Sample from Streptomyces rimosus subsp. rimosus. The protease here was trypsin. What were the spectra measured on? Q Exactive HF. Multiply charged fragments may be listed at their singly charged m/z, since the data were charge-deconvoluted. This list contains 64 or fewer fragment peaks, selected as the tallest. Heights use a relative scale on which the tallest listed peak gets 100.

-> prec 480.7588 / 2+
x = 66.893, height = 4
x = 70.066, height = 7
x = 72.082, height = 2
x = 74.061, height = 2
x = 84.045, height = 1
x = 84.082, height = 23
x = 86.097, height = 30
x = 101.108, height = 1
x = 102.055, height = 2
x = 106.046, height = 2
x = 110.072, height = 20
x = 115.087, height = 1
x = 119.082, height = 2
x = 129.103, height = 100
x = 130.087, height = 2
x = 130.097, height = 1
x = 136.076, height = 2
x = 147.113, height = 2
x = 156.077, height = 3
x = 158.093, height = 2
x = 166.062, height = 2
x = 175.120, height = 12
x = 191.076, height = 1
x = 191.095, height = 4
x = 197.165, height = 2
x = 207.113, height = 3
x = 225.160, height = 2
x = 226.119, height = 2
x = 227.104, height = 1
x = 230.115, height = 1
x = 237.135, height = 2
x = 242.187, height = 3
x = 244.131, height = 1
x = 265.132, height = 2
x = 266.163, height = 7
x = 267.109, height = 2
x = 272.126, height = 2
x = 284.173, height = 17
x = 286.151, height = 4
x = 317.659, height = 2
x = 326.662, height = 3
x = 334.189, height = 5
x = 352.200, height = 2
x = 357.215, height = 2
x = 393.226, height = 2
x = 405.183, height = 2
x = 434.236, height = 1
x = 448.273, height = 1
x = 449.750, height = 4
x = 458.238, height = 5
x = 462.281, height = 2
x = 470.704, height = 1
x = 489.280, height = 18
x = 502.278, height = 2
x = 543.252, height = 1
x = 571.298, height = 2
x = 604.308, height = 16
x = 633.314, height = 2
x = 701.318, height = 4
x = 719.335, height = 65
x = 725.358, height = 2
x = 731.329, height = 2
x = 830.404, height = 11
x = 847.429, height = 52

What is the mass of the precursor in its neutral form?
959.503 Da, which is the difference m/z − 1.00728 multiplied by 2.

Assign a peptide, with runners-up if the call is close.
IKDDSVQR 0.99

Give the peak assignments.
72.08	Imm-V
84.05	Imm-Q-NH3
84.08	Imm-K-NH3
86.10	Imm-L/I
101.11	Imm-K
158.09	y1-NH3
175.12	y1
225.16	b2-NH3
242.19	b2
244.13	KD internal
286.15	y2-NH3
357.22	b3
489.28	y4
604.31	y5
701.32	y6-H2O
719.34	y6
830.40	y7-NH3
847.43	y7

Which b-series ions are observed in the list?
b2 and b3.

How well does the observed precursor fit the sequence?
m/z calculated: 480.7591. Resulting error: -0.6 ppm.